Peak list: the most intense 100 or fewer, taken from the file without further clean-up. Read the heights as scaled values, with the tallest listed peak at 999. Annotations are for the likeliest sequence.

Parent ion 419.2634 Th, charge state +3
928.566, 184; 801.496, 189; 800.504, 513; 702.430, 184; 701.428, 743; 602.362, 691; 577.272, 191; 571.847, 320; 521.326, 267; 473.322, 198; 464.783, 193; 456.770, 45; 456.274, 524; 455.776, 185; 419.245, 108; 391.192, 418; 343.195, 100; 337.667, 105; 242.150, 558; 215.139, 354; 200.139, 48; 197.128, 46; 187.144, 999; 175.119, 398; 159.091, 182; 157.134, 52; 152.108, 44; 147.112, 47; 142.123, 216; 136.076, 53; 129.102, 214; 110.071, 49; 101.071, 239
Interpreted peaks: y1 +K = 147.112, y2^2+ +R = 152.108, y4 +AV = 473.322, y5 +E = 602.362, y6 +V = 701.428, y7 +V = 800.504, y8 +Q = 928.566, y8^2+ = 464.783, y9^2+ +L = 521.326, y10^2+ +T = 571.847, b2 +LT = 215.139, b4 +LQ = 456.274, y1-18 = 129.102, y8-18^2+ = 455.776, b2-18 = 197.128, a2 = 187.144, LQ internal = 242.150, TLQ internal = 343.195, imm(Q) = 101.071, y6 13C = 702.430
Peptide call: LTLQVVEAVRK, very strong
Modified residues: none | Chemical formula: C56H102N16O16 | Calculated mass: 1254.7660 Da | Error: +1.9 ppm | Bond coverage: 9 of 10 | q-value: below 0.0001 | From protein: Xenobiotic reductase (PP_1478, Q88MU0) | Protein positions: 209-219 | Species: Pseudomonas putida | Neutral mass: 1254.768 Da | Residues the ladder does not order: A8-V9

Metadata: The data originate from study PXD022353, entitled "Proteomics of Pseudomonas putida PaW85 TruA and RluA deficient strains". The sample comes from Pseudomonas putida KT2440. Conditions of this sample: strain: PaW85 (KT2440 isogenic); material: whole cells; genotype: wild type; medium: M9 glucose + casamino acids; time: mid-log phase. Enzyme: trypsin. Mass spectrometer used: LTQ Orbitrap XL.